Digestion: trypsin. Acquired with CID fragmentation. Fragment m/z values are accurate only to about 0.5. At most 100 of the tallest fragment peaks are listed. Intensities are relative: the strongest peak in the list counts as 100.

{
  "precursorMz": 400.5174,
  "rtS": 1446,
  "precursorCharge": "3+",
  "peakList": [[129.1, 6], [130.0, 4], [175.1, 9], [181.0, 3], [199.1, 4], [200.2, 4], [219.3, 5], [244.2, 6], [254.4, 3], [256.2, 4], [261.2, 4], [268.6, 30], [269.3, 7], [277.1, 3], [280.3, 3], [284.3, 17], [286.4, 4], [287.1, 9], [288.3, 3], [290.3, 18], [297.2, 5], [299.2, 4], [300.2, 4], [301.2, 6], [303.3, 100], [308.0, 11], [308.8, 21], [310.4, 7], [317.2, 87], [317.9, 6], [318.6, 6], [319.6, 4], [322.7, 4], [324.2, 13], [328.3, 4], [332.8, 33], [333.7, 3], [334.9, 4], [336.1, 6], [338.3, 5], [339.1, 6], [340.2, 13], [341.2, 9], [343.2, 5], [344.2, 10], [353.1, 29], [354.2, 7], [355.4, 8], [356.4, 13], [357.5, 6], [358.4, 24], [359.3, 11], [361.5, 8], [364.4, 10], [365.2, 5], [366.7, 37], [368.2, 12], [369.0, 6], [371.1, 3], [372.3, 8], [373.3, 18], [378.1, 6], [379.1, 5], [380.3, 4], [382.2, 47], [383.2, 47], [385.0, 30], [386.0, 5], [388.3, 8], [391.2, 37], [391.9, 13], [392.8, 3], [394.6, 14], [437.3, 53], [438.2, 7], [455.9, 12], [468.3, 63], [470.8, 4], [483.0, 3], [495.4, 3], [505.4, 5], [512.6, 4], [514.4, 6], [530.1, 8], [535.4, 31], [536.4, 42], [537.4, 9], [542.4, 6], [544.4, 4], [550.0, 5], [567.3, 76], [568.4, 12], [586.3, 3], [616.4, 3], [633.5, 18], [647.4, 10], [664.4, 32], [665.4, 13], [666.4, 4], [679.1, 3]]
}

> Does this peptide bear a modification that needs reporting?
Yes, specifically oxidation on M8.

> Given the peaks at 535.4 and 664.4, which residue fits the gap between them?
For a gap of 129.0, the match is glutamate (E), with residue mass 129.0.

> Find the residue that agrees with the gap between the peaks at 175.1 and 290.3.
Spacing 115.2 -> aspartate (D), residue mass 115.0.

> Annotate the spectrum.
y1 +R = 175.1, y2 +D = 290.3, y3 +M[+15.9949] = 437.3, b2 +KD = 244.2, b4 +SG = 388.3, b5 +F = 535.4, b6 +E = 664.4, b6 2+ = 332.8, b7 2+ +V = 382.2, b8 2+ +M[+15.9949] = 455.9, b7-H2O 2+ = 373.3, a3 = 303.3, y4 or y9 2+ = 536.4, y5-H2O or b6-NH3 = 647.4, y3 M+1 = 438.2

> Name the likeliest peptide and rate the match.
{"KDSGFEVM[+15.9949]DR": 0.99}

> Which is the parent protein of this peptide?
Isoleucine--tRNA ligase (ileS, A0A1M6B3W7, Butyrivibrio fibrisolvens), residues 1007 to 1016.